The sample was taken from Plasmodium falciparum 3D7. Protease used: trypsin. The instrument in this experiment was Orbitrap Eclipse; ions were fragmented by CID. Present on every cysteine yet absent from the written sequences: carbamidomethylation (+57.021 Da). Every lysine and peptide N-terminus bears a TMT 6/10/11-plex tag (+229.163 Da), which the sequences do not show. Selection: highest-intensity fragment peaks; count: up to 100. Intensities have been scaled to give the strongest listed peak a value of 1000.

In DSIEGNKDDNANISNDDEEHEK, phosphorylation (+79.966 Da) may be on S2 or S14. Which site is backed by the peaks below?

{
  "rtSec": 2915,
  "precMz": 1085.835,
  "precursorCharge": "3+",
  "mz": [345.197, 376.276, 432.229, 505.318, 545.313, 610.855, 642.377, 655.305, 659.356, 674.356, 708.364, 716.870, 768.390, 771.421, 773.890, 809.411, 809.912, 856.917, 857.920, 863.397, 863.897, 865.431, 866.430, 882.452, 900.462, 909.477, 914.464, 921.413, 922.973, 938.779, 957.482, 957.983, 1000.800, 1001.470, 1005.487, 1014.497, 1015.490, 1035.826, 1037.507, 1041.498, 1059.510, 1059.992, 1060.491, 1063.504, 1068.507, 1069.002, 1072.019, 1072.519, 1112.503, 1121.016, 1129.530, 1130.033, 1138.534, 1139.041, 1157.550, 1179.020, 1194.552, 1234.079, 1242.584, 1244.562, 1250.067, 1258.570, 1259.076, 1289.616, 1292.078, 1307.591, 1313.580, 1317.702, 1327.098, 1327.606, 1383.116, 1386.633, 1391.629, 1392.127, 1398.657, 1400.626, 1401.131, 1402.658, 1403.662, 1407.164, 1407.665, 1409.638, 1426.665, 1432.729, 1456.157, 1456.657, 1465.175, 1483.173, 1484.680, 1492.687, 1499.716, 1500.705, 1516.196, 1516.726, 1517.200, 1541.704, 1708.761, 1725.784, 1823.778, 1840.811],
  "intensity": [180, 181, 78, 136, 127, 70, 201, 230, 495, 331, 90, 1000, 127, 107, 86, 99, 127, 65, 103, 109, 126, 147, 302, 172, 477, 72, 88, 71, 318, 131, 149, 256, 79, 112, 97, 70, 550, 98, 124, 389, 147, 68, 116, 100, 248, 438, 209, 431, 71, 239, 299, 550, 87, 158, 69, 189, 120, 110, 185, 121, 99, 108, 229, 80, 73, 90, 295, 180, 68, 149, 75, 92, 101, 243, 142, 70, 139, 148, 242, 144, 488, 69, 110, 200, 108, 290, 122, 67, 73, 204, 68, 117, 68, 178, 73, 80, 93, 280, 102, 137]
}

The modification is placed on S14, which gives DSIEGNKDDNANIS[+79.9663]NDDEEHEK. Supporting ion data: b8(2+) at 659.356, b4 at 674.356 and b9(2+) at 716.870. Fit: S14, not S2.

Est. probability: 99%
Marked peaks: 345.197 b1, 376.276 y1, 432.229 b2, 505.318 y2, 545.313 b3, 642.377 y3, 659.356 b8(2+), 674.356 b4, 716.870 b9(2+), 771.421 y4, 773.890 b10(2+), 809.411 b11(2+), 809.912 b11(2+) iso1, 857.920 b12-17(2+), 863.397 y13-98(2+), 863.897 y13-98(2+) iso1, 866.430 b12(2+), 882.452 y5-18, 900.462 y5, 914.464 b13-17(2+), 922.973 b13(2+), 957.482 b14-98(2+), 957.983 b14-98(2+) iso1, 1014.497 b15-98(2+), 1015.490 y6, 1063.504 b15(2+), 1072.019 b16-98(2+), 1072.519 b16-98(2+) iso1, 1112.503 y7-18, 1121.016 b16(2+), 1129.530 b17-98(2+), 1130.033 b17-98(2+) iso1, 1242.584 y18-98(2+), 1244.562 y8, 1258.570 b19-98(2+), 1259.076 b19-98(2+) iso1, 1313.580 y9-98, 1317.702 b8, 1327.098 b20-98(2+), 1327.606 b20-98(2+) iso1, 1391.629 b21-98(2+), 1392.127 b21-98(2+) iso1, 1407.164 y21-98(2+), 1426.665 y10-98, 1432.729 b9, 1456.157 y21(2+), 1456.657 y21(2+) iso1, 1725.784 y13-98, 1823.778 y13, 1840.811 y14-98